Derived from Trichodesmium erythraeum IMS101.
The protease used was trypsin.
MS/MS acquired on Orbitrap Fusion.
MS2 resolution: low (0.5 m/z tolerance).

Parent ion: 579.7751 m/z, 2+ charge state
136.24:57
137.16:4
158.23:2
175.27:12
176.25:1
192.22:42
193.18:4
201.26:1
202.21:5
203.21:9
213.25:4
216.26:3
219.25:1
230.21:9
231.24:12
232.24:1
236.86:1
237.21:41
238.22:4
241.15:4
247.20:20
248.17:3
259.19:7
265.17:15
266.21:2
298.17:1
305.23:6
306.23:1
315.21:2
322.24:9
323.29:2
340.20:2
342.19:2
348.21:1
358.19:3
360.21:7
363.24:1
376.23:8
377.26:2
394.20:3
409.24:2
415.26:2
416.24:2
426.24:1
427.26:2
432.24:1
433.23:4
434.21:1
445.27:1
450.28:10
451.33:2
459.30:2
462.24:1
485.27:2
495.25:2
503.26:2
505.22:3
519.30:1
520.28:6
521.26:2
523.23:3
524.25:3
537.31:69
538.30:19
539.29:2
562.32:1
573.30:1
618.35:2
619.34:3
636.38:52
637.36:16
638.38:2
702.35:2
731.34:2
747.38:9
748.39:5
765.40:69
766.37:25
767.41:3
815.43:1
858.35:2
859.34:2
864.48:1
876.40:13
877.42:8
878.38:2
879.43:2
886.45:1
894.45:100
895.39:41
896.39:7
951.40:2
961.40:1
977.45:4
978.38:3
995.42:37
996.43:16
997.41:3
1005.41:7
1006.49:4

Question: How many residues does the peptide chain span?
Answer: Residue count: 9.

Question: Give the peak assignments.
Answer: y1 (175.27); a2 (237.21); b2-H2O (247.20); b2 (265.17); y2-NH3 (305.23); y2 (322.24); b3-H2O (376.23); b3-H2O M+1 (377.26); b3 (394.20); y3-NH3 (433.23); y3-NH3 M+1 (434.21); y3 (450.28); y3 M+1 (451.33); b4-H2O (505.22); y4-NH3 (520.28); y4-NH3 M+1 (521.26); b4 (523.23); y4 (537.31); y4 M+1 (538.30); y5-NH3 (619.34); y5 (636.38); y5 M+1 (637.36); y6-H2O (747.38); y6 (765.40); y6 M+1 (766.37); y7-H2O (876.40); y7 (894.45); y7 M+1 (895.39); y8-H2O (977.45); y8-H2O M+1 (978.38); y8 (995.42); y8 M+1 (996.43)

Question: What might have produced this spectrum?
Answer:
1) YTEEVSQFR	very high, 99%

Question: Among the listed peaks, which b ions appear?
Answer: b2, b3 and b4.